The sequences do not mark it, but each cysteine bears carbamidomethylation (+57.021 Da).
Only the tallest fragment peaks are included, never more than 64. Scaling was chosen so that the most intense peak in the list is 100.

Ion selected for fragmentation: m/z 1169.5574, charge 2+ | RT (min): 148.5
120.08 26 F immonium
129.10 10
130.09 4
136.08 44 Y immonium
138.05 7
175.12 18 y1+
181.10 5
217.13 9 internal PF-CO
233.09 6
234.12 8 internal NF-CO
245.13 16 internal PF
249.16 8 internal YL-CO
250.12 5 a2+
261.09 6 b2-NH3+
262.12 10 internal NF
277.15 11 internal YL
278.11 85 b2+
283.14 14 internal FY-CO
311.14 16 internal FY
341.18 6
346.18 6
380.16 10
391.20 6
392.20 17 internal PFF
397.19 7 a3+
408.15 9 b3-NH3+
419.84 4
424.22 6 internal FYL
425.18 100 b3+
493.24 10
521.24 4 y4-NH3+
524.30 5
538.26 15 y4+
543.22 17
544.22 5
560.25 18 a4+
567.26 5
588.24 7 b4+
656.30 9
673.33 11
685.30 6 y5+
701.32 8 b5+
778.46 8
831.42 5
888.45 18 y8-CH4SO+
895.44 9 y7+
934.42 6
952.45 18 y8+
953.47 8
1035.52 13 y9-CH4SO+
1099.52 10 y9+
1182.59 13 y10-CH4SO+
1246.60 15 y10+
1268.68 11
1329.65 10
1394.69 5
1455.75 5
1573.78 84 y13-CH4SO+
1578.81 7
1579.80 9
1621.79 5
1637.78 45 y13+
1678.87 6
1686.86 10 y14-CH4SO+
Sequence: YNFYLPFFFFGPIM[Oxidation]TFDR, firm, 99%
Modifications: oxidation on M14; Monoisotopic mass: 2337.0969 Da; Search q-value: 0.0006; From protein: Protein-cysteine N-palmitoyltransferase HHAT-like protein (Hhatl, Q9D1G3)

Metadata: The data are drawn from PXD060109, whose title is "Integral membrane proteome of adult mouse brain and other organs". Sample origin: Mus musculus. Conditions of this sample: genotype: wild type; material: heart; extract: integral membrane fraction (carbonate-extracted); time: adult. Peptides were generated by digestion with trypsin.